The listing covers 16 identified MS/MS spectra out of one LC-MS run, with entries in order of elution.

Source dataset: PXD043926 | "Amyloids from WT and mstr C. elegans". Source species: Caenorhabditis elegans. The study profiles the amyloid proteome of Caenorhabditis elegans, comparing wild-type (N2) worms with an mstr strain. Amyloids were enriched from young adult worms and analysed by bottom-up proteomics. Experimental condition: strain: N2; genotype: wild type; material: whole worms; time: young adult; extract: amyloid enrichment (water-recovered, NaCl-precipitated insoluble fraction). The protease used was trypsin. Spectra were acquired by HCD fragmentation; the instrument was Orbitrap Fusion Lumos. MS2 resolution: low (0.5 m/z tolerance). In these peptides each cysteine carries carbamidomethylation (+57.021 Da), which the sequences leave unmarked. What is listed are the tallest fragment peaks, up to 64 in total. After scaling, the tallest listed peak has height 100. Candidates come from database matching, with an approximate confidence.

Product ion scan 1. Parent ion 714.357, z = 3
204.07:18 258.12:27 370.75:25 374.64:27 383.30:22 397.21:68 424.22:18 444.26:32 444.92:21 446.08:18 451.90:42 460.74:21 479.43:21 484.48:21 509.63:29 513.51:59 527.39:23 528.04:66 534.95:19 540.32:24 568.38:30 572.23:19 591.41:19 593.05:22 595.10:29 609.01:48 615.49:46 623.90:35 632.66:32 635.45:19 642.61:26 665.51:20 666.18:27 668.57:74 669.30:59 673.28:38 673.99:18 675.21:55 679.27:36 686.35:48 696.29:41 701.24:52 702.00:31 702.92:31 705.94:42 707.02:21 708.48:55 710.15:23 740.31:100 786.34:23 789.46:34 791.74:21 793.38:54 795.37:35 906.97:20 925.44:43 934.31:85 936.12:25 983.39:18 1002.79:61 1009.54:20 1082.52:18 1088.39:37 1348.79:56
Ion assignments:
y7+	740.31
y7++	370.75
y10+	925.44
y11+	1088.39
y13+	1348.79
y13++	675.21
y17++	934.31
y18++	1002.79
b4+	568.38
b6++	397.21
b8++	527.39
b9++	609.01
b11+++	444.26
b12++	701.24
a4+	540.32
b6+ or b14++	793.38
parent-H2O+++	708.48
Rank 1: HHRHPQPYYGGAPSVPANR
Conf.: confident
Theoretical neutral mass: 2140.0463 Da
Intensity explained: 38%
Neutral mass: 2140.049 Da

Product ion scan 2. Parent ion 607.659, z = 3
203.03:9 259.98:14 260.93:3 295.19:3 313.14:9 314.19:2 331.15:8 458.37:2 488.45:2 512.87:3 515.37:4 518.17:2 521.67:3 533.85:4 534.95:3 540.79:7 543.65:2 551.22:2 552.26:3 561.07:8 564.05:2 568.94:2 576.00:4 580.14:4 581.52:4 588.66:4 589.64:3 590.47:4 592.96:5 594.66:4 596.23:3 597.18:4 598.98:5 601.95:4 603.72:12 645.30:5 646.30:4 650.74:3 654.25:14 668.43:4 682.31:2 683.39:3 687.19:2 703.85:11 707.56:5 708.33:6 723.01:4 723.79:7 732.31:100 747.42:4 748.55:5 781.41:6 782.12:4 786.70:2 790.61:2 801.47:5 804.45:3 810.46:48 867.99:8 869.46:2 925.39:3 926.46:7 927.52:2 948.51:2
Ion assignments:
y4+	458.37
y12++	703.85
y13++	732.31
b2+	203.03
b3+	259.98
y8+++ or b7-H2O++	313.14
y11++ or b12++	654.25
Rank 1: SDGVGVQLQREHGPLTK
Conf.: confident
Theoretical neutral mass: 1819.9541 Da
Intensity explained: 37%
Neutral mass: 1819.955 Da

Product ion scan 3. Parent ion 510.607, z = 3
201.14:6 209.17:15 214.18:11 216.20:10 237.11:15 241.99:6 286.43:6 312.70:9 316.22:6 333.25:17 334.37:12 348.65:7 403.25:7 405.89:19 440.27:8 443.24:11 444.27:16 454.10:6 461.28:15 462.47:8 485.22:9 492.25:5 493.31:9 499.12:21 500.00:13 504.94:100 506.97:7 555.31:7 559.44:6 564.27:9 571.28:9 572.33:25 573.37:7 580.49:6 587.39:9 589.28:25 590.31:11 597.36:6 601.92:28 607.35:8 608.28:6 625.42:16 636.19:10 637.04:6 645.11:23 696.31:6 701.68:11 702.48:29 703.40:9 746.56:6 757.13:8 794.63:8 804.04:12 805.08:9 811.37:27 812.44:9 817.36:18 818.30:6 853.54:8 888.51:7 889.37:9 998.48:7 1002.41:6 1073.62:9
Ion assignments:
y2+	333.25
y3+	461.28
y4+	589.28
y5+	702.48
y6+	817.36
y7+	888.51
y8+	1002.41
y9+	1073.62
y11++	645.11
y12++	701.68
b2+	241.99
y2-NH3+	316.22
y3-H2O+	443.24
y3-NH3+	444.27
y4-H2O+	571.28
y4-NH3+	572.33
b4-NH3+	440.27
b6-H2O++	312.70
b8-H2O++	405.89
a2+	214.18
parent-H2O+++	504.94
y4-NH3+ M+1	573.37
y4+ M+1	590.31
y5+ M+1	703.40
y6+ M+1	818.30
Rank 1: QLSKANADIQQWK
Conf.: confident
Theoretical neutral mass: 1528.7998 Da
Intensity explained: 52%
Neutral mass: 1528.799 Da

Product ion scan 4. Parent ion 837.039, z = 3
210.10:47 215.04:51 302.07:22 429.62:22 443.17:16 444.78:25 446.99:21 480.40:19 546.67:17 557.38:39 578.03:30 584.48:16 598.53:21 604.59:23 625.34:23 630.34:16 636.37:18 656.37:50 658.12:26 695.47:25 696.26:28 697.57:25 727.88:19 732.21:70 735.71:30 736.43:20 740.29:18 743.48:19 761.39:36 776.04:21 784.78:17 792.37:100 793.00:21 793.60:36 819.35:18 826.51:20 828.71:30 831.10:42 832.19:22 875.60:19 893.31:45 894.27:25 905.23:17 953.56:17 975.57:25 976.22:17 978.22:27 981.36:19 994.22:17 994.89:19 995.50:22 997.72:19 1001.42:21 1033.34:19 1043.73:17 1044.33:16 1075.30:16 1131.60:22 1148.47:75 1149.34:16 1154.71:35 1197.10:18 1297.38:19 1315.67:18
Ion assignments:
y7+	792.37
y8+	893.31
y10+	1154.71
y10++	578.03
y11++	658.12
y20++	1148.47
b2+	215.04
b3+	302.07
b7+	761.39
b9+	975.57
b11++	598.53
b18++	995.50
b7-H2O+	743.48
parent-H2O+++	831.10
y8+ M+1	894.27
Rank 1: TISTDKDITGYCCTTGTNCNVK
Conf.: confident
Theoretical neutral mass: 2508.0931 Da
Intensity explained: 34%
Neutral mass: 2508.095 Da

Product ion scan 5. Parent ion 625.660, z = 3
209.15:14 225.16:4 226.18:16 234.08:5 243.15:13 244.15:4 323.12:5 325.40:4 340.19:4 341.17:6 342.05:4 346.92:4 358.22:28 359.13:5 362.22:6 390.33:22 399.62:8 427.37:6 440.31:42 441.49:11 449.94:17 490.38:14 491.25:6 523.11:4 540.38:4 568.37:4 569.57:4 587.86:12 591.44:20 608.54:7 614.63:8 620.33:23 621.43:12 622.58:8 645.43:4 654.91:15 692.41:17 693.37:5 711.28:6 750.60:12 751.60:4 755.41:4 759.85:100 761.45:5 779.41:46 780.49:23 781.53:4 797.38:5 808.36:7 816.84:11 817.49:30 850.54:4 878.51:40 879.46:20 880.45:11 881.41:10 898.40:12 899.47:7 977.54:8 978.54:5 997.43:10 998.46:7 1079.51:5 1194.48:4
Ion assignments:
y2+	234.08
y3+	362.22
y4+	490.38
y6+	692.41
y7+	779.41
y8+	878.51
y9+	977.54
y14++	759.85
y15++	816.84
y16+++	587.86
b2+	243.15
b3+	358.22
b5+	568.37
b7+	797.38
b8+	898.40
b8++	449.94
b9+	997.43
y7-H2O+	761.45
y12-H2O++	645.43
y14-H2O++	750.60
b2-H2O+	225.16
b2-NH3+	226.18
b3-H2O+	340.19
b3-NH3+	341.17
y7++ or b7-H2O++	390.33
b3+ M+1	359.13
y4+ M+1	491.25
y7+ M+1	780.49
y8+ M+1	879.46
b8+ M+1	899.47
y9+ M+1	978.54
b9+ M+1	998.46
Rank 1: NKDPLNDTVVSAMKQSK
Conf.: confident
Theoretical neutral mass: 1873.9568 Da
Intensity explained: 62%
Neutral mass: 1873.958 Da

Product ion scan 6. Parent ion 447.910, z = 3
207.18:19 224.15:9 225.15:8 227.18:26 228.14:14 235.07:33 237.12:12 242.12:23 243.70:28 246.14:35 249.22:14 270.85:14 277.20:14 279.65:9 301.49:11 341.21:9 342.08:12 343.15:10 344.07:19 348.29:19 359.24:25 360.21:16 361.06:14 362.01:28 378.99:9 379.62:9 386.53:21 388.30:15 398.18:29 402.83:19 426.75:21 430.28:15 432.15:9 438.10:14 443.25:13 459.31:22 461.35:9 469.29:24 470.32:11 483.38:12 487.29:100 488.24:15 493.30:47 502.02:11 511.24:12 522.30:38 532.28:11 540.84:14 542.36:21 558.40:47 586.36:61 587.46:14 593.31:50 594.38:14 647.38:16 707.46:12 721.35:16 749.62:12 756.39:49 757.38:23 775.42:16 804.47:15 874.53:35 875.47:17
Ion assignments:
y2+	246.14
y3+	359.24
y4+	522.30
y5+	593.31
y6+	756.39
y6++	378.99
b4+	487.29
b5+	586.36
y3-H2O+	341.21
b4+ M+1	488.24
b5+ M+1	587.46
y5+ M+1	594.38
y6+ M+1	757.38
Rank 1: NRDTVYAYIVK
Conf.: confident
Theoretical neutral mass: 1340.7089 Da
Intensity explained: 33%
Neutral mass: 1340.708 Da

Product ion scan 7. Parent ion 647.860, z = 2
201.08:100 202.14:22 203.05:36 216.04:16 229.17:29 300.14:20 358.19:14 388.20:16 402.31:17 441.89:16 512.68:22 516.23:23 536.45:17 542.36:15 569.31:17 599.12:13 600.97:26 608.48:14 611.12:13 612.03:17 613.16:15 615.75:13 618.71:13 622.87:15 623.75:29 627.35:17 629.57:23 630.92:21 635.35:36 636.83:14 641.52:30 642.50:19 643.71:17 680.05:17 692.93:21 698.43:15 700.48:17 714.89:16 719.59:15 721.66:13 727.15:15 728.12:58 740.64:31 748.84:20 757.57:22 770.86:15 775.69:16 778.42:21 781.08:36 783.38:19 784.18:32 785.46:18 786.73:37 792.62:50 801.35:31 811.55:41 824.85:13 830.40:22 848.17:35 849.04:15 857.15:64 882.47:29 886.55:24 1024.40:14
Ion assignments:
y4+	542.36
y5+	641.52
y6+	740.64
y7+	811.55
y8+	882.47
y8++	441.89
b3+	300.14
Rank 1: GIELAAVVHETR
Conf.: probable
Theoretical neutral mass: 1293.7041 Da
Intensity explained: 12%
Neutral mass: 1293.705 Da

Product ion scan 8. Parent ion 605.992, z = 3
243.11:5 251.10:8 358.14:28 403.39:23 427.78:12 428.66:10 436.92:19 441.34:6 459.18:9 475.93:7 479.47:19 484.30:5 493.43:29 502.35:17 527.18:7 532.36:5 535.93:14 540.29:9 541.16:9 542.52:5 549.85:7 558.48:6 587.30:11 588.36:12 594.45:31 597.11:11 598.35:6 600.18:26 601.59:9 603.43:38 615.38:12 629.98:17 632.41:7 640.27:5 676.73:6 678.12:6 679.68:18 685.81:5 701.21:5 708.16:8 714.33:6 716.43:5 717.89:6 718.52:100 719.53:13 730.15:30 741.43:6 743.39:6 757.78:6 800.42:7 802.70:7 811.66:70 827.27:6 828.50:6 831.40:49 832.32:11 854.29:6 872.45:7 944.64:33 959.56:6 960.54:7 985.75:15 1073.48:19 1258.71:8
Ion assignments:
y3+	403.39
y4+	502.35
y5+	603.43
y6+	718.52
y7+	831.40
y8+	944.64
y9+	1073.48
y10++	601.59
y11+	1258.71
y11++	629.98
y12++	679.68
y13++	730.15
y14++	811.66
b3+	358.14
b4+	459.18
b5+	558.48
b6+	615.38
b7+	743.39
b8+	872.45
b8++	436.92
b9+	985.75
b9++	493.43
b10++	549.85
b4-H2O+	441.34
b5-H2O+	540.29
b8-H2O++	427.78
y15+++ or a6+	587.30
parent-H2O+++	600.18
y6+ M+1	719.53
y7+ M+1	832.32
Rank 1: GHYTVGKELIDTVLDR
Conf.: confident
Theoretical neutral mass: 1814.9527 Da
Intensity explained: 71%
Neutral mass: 1814.954 Da

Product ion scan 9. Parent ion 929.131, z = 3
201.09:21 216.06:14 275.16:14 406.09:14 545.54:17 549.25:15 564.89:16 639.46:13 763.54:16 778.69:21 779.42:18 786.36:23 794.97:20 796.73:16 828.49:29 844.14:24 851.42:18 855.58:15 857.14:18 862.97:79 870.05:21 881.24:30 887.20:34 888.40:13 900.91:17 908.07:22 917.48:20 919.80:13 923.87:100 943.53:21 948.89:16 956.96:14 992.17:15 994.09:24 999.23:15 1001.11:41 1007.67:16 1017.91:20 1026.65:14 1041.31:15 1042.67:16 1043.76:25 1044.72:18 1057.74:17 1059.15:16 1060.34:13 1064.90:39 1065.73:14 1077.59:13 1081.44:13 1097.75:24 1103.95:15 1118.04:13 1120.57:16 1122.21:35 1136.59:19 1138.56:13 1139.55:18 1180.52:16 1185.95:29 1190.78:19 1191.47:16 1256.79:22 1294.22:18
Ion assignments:
y2+	275.16
y3+	406.09
y10++	564.89
y14++	778.69
y19++	1064.90
y21++	1185.95
b2+	201.09
b7+	786.36
b20++	1057.74
b22++	1190.78
b19-H2O++	999.23
Rank 1: SLSQEIKDLTDQLGEGGRSVHEMQK
Conf.: probable
Theoretical neutral mass: 2784.3712 Da
Intensity explained: 17%
Neutral mass: 2784.371 Da

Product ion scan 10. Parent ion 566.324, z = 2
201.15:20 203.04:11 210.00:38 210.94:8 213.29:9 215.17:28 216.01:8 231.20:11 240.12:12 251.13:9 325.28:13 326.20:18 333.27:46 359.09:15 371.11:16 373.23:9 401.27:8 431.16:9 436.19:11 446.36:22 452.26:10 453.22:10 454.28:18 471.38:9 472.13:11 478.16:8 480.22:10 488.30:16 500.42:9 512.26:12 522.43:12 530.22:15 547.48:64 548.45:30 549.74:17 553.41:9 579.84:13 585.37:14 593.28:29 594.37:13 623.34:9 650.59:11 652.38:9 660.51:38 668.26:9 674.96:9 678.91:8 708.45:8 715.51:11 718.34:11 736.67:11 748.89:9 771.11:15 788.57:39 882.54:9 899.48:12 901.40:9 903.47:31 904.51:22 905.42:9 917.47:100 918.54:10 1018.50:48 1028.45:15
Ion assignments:
y2+	333.27
y3+	446.36
y4+	547.48
y5+	660.51
y6+	788.57
y7+	917.47
y8+	1018.50
b2+	215.17
b5+	585.37
b3-H2O+	326.20
b4-H2O+	454.28
y4+ M+1	548.45
y7+ M+1	918.54
Rank 1: LTEQITLWK
Conf.: confident
Theoretical neutral mass: 1130.6336 Da
Intensity explained: 43%
Neutral mass: 1130.633 Da

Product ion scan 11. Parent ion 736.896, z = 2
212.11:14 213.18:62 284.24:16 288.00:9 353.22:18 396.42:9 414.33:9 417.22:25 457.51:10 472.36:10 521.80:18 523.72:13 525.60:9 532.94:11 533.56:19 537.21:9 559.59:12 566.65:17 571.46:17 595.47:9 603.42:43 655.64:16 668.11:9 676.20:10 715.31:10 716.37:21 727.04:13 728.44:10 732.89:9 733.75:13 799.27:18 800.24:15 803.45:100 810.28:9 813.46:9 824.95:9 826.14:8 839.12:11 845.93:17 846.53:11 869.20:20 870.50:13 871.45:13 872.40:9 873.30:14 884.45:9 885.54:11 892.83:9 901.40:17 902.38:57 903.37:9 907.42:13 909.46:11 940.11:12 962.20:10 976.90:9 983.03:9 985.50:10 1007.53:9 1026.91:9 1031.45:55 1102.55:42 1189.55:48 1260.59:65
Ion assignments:
y3+	417.22
y4+	603.42
y5+	716.37
y6+	803.45
y7+	902.38
y8+	1031.45
y9+	1102.55
y10+	1189.55
y10++	595.47
y11+	1260.59
b2+	213.18
b3+	284.24
b9+	870.50
y7-H2O+	884.45
b4-H2O+	353.22
a5+	414.33
y7+ M+1	903.37
Rank 1: VLASAEVSLWNQR
Conf.: confident
Theoretical neutral mass: 1471.7783 Da
Intensity explained: 52%
Neutral mass: 1471.777 Da

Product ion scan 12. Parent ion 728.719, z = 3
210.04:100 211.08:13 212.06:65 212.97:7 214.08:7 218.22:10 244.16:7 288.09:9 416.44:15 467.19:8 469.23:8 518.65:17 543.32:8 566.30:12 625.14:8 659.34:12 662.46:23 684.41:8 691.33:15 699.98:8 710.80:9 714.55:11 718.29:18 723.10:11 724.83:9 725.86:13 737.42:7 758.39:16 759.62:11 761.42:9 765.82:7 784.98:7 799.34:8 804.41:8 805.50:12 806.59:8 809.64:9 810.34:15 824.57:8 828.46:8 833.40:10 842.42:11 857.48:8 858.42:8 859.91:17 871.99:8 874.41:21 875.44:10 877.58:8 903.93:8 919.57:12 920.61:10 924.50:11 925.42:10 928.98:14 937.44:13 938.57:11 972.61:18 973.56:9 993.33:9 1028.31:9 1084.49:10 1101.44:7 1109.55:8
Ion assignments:
y2+	218.22
y6+	659.34
y7+	758.39
y8+	857.48
y9+	972.61
y14++	810.34
y15++	859.91
y18+++	691.33
b4+	467.19
b5+	566.30
b8+	937.44
b8++	469.23
b9+	1084.49
b14++	799.34
b16++ or b8-H2O+	919.57
parent-H2O+++	723.10
y9+ M+1	973.56
Rank 1: LSHEVGWQFQDVVAKLEAK
Conf.: confident
Theoretical neutral mass: 2183.1375 Da
Intensity explained: 24%
Neutral mass: 2183.135 Da

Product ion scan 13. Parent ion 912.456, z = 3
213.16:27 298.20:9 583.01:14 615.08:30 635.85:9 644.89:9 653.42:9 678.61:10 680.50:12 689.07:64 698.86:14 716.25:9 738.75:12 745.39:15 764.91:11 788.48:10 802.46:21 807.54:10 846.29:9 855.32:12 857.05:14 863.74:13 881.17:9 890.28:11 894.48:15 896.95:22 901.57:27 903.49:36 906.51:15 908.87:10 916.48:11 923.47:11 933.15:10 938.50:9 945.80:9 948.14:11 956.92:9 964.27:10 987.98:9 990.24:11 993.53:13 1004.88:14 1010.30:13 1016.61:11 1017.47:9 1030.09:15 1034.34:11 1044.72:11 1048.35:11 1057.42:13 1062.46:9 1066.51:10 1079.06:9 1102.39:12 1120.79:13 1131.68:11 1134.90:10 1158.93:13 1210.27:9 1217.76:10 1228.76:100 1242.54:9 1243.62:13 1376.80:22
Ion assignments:
y7+	745.39
y8+	802.46
y9+	903.49
y10+	1016.61
y11+	1131.68
y12+	1228.76
y12++	615.08
b2+	213.16
b12++	653.42
b13+	1376.80
b13++	689.07
b20++	1044.72
a3+	298.20
parent-H2O+++	906.51
Rank 1: LVILHEEANDGNAMPDLTGPVGMVSR
Conf.: probable
Theoretical neutral mass: 2734.3418 Da
Intensity explained: 40%
Neutral mass: 2734.346 Da

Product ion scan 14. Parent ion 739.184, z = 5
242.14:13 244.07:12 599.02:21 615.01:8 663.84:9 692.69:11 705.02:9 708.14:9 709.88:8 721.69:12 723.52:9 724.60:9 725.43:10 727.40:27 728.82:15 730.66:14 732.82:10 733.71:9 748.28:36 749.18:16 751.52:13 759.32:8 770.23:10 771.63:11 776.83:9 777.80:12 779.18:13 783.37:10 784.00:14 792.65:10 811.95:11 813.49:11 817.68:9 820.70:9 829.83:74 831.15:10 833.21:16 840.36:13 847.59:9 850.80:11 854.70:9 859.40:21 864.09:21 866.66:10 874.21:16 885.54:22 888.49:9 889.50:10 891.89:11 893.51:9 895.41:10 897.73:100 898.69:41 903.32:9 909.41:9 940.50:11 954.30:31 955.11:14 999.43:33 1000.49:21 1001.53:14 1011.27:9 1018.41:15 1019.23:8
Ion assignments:
y2+	244.07
y8+	999.43
y13++	748.28
y14++	829.83
y15++	893.51
b2+	242.14
b15++	897.73
b16++	954.30
y8+ M+1	1000.49
Rank 1: LQAVDDRYIHLQLIDIQYSASHIPQSEQWPK
Conf.: probable
Theoretical neutral mass: 3690.8794 Da
Intensity explained: 32%
Neutral mass: 3690.884 Da

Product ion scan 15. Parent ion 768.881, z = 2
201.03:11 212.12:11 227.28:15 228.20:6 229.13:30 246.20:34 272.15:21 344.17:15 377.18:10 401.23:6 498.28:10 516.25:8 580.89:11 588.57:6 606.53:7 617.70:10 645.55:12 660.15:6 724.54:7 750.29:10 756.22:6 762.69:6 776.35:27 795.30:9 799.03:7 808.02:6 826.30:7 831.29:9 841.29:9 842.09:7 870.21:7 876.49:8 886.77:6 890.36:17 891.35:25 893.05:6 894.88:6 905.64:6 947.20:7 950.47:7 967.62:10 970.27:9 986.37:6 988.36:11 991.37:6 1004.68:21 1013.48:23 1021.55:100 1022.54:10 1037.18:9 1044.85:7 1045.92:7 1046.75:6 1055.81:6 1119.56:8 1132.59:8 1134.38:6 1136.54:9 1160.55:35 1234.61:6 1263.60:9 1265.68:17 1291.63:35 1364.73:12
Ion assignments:
y2+	246.20
y3+	377.18
y8+	1021.55
y9+	1136.54
y10+	1265.68
y11+	1364.73
b3+	272.15
b4+	401.23
b5+	516.25
b9+	1013.48
b10+	1160.55
b10++	580.89
b11+	1291.63
y2-NH3+	229.13
y9-NH3+	1119.56
b5-H2O+	498.28
a10+	1132.59
a11+	1263.60
y8+ M+1	1022.54
Rank 1: TAVEDPRIMFMNL
Conf.: confident
Theoretical neutral mass: 1535.7476 Da
Intensity explained: 49%
Neutral mass: 1535.747 Da

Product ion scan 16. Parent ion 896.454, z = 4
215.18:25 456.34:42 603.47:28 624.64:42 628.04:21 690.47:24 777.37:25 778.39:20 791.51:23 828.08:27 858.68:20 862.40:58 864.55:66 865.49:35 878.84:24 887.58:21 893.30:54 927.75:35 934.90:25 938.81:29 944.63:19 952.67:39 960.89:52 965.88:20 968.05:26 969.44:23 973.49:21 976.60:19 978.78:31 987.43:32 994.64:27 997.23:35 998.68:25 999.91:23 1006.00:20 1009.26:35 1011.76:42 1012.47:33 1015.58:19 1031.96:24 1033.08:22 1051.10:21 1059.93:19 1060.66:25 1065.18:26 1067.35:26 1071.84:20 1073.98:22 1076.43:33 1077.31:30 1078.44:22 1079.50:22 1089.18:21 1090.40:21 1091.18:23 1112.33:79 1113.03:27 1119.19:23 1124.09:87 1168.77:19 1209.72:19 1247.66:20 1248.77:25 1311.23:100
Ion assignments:
y4+	456.34
y5+	603.47
y6+	690.47
y7+	777.37
y8+	864.55
y18++	1012.47
y19++	1076.43
y20++	1112.33
y21++	1168.77
b2+	215.18
b8+	976.60
b11+	1247.66
b11++	624.64
b19++	1065.18
b21++	1209.72
y10-H2O+	1060.66
y15++ or b7-NH3+	862.40
y8+ M+1	865.49
Rank 1: TLVDMRYPSLAIAEDIARLCESDVSSSFPALR
Conf.: confident
Theoretical neutral mass: 3581.7858 Da
Intensity explained: 32%
Neutral mass: 3581.787 Da